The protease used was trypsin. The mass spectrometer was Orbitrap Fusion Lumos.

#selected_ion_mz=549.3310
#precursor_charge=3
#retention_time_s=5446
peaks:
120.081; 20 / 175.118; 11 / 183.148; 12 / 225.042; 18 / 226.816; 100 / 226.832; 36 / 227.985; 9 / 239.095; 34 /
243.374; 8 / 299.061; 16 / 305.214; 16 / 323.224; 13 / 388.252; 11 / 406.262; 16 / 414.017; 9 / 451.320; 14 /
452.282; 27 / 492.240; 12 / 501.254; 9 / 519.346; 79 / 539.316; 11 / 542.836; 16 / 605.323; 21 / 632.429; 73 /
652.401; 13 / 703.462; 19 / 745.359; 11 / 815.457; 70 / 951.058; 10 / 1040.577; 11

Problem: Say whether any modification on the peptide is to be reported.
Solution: Yes, record a TMTpro tag on the N-terminus.

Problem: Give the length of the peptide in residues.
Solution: The peptide has 11 residues.

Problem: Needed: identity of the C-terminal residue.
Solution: The residue is arginine (R).

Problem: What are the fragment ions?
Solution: 175.12 is y1 | 305.21 is intact tag | 406.26 is b1 | 492.24 is y3 | 519.35 is b2 | 605.32 is y4 | 632.43 is b3 | 703.46 is b4 | 815.46 is y6

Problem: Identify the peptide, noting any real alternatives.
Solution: [TMTpro]-TLLAQPLLWMR
Posterior probability: 99%